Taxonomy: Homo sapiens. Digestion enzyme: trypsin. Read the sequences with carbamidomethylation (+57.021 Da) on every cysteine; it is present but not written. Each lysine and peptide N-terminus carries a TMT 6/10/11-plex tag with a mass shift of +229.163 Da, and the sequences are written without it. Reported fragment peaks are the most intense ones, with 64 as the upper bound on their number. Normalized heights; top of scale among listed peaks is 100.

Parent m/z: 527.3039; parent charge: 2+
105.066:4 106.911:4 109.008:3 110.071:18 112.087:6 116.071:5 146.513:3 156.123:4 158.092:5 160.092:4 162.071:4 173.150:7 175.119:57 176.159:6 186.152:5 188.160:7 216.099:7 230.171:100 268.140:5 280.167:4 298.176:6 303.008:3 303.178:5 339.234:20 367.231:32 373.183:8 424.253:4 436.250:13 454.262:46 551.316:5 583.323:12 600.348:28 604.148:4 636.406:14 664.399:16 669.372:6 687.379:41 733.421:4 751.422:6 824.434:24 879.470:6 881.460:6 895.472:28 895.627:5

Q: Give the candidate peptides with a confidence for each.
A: HSPLSQR (0.98)

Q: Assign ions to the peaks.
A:
- Imm-H, 110.07
- Imm-R-NH3, 112.09
- y1-NH3+, 158.09
- y1+, 175.12
- int(SQ), 216.10
- intact tag, 230.17
- int(SPL-H2O), 280.17
- int(SPL), 298.18
- y2+, 303.18
- a1+, 339.23
- b1+, 367.23
- y3-NH3+, 373.18
- b2-H2O+, 436.25
- b2+, 454.26
- b3+, 551.32
- y5-NH3+, 583.32
- y5+, 600.35
- a4+, 636.41
- b4+, 664.40
- y6-H2O+, 669.37
- y6+, 687.38
- b5-H2O+, 733.42

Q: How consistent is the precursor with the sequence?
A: Expected m/z 527.3038; deviation +0.3 ppm.

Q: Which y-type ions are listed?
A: y1, y2, y5 and y6.

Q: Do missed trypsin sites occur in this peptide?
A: No missed sites.